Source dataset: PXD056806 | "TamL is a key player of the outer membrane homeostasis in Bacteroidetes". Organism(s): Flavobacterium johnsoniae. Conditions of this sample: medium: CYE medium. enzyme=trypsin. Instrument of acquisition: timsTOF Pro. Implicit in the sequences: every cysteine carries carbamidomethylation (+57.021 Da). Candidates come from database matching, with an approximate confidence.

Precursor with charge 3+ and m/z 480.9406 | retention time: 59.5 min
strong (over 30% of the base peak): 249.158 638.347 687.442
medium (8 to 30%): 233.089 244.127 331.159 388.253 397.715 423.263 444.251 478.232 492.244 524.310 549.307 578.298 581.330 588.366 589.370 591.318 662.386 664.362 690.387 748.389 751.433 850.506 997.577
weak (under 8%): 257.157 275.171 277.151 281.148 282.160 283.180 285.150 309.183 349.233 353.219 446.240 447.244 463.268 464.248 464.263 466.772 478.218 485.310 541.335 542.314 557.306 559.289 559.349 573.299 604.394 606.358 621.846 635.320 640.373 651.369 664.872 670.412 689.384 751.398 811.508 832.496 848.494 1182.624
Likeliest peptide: ISDKFVIGGTYLK
Certainty: 0.99
Mods: none
Formula: C68H109N15O19
Precursor error: -1.7 ppm
Cleavages seen: 8 of 12
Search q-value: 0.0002
Protein's organism: Flavobacterium johnsoniae
Order not fixed by the main ion series: S2-K4, Y11-K13
Assignments: 282.160: y5-H2O++ | 331.159: SDK internal | 423.263: y3 | 444.251: b4 | 478.232: SDKF internal | 524.310: y4 | 573.299: b5-H2O | 581.330: y5 | 591.318: b5 | 638.347: y6 | 662.386: a6 | 664.362: y12++ | 690.387: b6 | 751.433: y7 | 832.496: y8-H2O | 850.506: y8 | 997.577: y9